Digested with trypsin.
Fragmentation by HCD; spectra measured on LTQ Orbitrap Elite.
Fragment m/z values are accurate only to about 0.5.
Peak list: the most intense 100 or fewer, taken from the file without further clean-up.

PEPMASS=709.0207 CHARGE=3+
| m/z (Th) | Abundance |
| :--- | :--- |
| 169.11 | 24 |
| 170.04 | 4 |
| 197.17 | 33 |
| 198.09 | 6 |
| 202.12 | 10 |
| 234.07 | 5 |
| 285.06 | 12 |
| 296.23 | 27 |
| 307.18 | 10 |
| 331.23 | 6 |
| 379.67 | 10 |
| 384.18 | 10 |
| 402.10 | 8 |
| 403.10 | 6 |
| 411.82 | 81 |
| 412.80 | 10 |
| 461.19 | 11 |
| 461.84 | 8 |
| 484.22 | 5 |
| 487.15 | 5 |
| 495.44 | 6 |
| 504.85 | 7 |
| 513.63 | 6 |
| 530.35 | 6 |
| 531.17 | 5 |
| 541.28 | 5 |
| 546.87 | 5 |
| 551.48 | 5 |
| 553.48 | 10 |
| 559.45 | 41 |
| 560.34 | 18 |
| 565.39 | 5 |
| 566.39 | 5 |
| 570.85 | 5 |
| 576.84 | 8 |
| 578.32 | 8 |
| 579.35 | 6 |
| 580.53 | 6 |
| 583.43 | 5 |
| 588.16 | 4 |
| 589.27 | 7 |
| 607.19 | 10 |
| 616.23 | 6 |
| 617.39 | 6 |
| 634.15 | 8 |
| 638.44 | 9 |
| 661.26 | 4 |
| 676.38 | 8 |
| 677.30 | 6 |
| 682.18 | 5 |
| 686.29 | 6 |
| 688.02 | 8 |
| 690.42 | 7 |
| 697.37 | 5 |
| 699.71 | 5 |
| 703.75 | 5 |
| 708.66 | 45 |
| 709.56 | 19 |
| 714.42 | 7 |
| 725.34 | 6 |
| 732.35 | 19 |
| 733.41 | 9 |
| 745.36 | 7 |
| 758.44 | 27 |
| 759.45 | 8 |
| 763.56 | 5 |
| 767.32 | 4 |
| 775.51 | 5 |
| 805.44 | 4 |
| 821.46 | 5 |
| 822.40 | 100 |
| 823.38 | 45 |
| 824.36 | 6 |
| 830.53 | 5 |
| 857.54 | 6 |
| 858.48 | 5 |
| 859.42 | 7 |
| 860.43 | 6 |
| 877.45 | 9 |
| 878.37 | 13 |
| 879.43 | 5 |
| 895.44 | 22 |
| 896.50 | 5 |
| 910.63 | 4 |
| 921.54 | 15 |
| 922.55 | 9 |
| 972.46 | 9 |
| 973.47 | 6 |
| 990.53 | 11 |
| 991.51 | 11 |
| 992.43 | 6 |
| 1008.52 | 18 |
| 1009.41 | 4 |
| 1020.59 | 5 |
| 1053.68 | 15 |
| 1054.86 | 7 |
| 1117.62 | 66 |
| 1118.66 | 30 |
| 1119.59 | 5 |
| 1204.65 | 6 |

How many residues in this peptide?
Its length is 20 residues.

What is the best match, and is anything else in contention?
#1 NSTVSQDYIPVVPM(+15.99)GTSVSK [0.99]

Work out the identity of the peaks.
202.12: b2 | 384.18: b4-H2O | 402.10: b4 | 411.82: y8 2+ | 461.19: y9 2+ or a5 | 553.48: b10 2+ | 559.45: y11 2+ | 578.32: y6 | 617.39: b6 | 697.37: y13 2+ | 725.34: y7 | 732.35: b7 | 733.41: b7 isotope | 805.44: y8-NH3 | 822.40: y8 | 823.38: y8 isotope | 877.45: b8-H2O | 878.37: b8-NH3 | 879.43: b8-NH3 isotope | 895.44: b8 | 896.50: b8 isotope | 921.54: y9 | 922.55: y9 isotope | 991.51: b9-NH3 | 992.43: b9-NH3 isotope | 1008.52: b9 | 1009.41: b9 isotope | 1020.59: y10 | 1117.62: y11 | 1118.66: y11 isotope | 1204.65: b11

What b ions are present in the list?
b2, b4, b6, b7, b8, b9, b10 and b11.

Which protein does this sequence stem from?
Ig domain protein group 2 domain protein (Ccel_2358, B8I5F6, Ruminiclostridium cellulolyticum), residues 131 to 150.

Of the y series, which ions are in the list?
y6, y7, y8, y9, y10, y11 and y13.

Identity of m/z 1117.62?
m/z 1117.62 is assigned as y11, that is, the last 11 residues (PVVPMGTSVSK), charge 1+.